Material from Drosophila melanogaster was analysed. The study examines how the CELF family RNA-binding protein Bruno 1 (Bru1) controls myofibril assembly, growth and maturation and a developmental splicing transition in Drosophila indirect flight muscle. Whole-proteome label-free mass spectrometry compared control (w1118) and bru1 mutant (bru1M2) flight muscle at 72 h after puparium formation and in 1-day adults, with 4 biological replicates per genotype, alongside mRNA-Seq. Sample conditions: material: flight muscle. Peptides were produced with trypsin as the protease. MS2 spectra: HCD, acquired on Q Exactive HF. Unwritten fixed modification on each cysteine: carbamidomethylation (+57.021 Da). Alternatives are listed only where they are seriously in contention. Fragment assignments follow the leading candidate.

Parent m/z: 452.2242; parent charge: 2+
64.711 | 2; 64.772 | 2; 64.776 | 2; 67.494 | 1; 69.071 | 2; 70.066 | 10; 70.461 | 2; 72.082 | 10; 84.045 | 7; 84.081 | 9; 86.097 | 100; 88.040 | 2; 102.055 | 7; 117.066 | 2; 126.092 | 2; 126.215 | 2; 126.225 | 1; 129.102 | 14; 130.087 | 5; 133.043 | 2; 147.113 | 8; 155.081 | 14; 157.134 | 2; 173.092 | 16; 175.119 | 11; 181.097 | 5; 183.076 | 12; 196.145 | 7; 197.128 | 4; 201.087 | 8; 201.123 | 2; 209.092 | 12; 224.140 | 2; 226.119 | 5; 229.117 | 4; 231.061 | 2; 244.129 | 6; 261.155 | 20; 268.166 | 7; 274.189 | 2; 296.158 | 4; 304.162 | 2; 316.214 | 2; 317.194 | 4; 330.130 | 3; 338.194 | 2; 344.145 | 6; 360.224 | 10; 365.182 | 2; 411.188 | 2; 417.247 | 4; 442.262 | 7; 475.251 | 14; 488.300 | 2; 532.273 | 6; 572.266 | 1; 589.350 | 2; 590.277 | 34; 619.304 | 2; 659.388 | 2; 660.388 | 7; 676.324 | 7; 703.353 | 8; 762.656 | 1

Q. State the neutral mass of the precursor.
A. Neutral mass = 2 × (m/z − 1.00728) = 902.434 Da.

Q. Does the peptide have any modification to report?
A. Modifications to report: none.

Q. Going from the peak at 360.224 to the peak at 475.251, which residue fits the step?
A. The residue matching the gap of 115.027 is aspartate (D), residue mass 115.027.

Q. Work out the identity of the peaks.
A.
147.113	y(1)
261.155	y(2)
360.224	y(3)
475.251	y(4)
590.277	y(5)
201.087	b(2)
129.102	y(1)-18
130.087	y(1)-17
244.129	y(2)-17
572.266	y(5)-18
183.076	b(2)-18
296.158	b(3)-18
411.188	b(4)-18
102.055	a(1)
173.092	a(2)
201.123	ID-28 internal
229.117	ID internal
231.061	DD internal
330.130	DDV internal
344.145	IDD internal
72.082	imm. V
84.045	imm. E-18
84.081	imm. K-17
86.097	imm. L/I
88.040	imm. D

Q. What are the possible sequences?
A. EAIDDVNK - confident

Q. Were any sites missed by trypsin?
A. No missed cleavages.

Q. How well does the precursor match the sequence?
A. Since the calculated m/z is 452.2245, the error works out to -0.8 ppm.